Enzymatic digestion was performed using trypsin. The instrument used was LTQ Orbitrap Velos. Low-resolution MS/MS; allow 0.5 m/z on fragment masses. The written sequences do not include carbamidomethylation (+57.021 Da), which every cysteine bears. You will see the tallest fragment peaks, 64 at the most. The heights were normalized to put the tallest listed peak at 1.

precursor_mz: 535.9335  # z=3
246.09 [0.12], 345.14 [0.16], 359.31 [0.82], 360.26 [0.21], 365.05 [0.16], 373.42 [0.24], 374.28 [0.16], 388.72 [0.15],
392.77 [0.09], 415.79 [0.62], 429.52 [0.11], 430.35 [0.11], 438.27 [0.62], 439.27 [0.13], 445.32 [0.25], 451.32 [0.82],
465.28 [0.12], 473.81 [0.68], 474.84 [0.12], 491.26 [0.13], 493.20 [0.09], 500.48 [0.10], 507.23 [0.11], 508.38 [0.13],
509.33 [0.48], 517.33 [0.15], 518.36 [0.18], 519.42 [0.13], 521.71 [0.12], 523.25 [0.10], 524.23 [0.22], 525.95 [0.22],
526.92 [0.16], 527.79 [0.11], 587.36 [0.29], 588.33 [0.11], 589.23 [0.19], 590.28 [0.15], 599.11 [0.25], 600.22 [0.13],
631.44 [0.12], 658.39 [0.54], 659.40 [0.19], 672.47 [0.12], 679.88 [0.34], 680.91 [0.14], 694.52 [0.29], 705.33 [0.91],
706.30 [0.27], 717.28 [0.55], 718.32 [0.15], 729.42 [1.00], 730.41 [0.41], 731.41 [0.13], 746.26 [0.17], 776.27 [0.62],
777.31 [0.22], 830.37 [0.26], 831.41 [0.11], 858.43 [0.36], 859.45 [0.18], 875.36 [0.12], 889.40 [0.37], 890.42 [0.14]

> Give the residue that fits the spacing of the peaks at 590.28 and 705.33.
The two peaks differ by 115.05; this matches aspartate (D), residue mass 115.03.

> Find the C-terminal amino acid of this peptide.
Lysine (K)

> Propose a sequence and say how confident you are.
MNVPFQLADNTLDK
Confidence: 0.99

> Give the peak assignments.
705.33 is y6; 451.32 is b8^2+; 415.79 is b7^2+; 776.27 is y7; 717.28 is b6; 509.33 is y9^2+; 889.40 is y8; 706.30 is y6 isotope; 830.37 is b7; 445.32 is y8^2+; 777.31 is y7 isotope; 589.23 is b5; 345.14 is b3; 718.32 is b6 isotope; 388.72 is y7^2+; 590.28 is y5; 890.42 is y8 isotope; 631.44 is y11^2+; 246.09 is b2; 831.41 is b7 isotope

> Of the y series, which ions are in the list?
y5, y6, y7, y8, y9 and y11.

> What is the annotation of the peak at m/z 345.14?
Ion b3 is the peak at m/z 345.14: the first 3 residues (MNV), charge 1+.

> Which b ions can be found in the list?
b2, b3, b5, b6, b7 and b8.